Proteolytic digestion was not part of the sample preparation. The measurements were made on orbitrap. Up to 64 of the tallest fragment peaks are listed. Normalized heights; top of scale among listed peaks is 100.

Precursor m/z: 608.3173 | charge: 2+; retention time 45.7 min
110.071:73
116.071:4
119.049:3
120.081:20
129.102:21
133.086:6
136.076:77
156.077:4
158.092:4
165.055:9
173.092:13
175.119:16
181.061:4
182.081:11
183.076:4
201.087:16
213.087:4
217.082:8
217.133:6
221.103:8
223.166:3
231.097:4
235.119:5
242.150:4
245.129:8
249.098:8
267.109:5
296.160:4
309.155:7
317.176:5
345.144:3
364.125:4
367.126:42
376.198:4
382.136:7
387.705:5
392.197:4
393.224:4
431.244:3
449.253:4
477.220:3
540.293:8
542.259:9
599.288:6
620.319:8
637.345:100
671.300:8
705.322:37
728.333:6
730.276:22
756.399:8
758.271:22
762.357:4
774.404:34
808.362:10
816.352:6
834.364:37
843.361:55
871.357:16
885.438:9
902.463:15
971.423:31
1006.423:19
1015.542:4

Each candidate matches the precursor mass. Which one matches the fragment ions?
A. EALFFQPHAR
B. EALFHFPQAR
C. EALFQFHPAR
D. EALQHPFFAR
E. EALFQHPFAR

Selected: D, EALQHPFFAR.

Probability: 99%
Annotation: 175.119: y(1); 393.224: y(3); 540.293: y(4); 637.345: y(5); 774.404: y(6); 387.705: y(6)^2+; 902.463: y(7); 1015.542: y(8); 201.087: b(2); 158.092: y(1)-NH3; 376.198: y(3)-NH3; 620.319: y(5)-NH3; 885.438: y(7)-NH3; 183.076: b(2)-H2O; 296.160: b(3)-H2O; 173.092: a(2); 392.197: internal-PFF; 110.071: H immonium; 120.081: F immonium